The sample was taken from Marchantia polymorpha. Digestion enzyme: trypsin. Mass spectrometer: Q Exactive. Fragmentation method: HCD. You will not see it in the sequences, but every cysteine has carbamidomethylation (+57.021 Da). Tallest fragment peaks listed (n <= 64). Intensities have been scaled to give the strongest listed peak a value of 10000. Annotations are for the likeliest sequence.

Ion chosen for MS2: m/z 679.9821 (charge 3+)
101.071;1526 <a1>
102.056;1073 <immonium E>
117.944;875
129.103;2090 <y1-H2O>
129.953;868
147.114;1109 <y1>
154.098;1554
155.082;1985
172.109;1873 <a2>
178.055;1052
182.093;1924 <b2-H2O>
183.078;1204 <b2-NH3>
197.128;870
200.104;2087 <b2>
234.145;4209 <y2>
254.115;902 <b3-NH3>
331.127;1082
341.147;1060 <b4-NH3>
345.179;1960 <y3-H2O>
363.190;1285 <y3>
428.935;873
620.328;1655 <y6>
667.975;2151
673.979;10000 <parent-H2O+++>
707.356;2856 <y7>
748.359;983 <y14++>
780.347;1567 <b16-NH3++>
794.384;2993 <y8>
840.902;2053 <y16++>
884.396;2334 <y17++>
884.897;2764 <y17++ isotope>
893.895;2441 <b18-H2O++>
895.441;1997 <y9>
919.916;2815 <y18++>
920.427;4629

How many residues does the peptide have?
20 amino acid residues.

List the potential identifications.
QAASGQREEGETSSSAVESK [0.99]

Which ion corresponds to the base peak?
The annotation at m/z 673.979 is parent-H2O+++, which stands for the whole peptide after loss of water.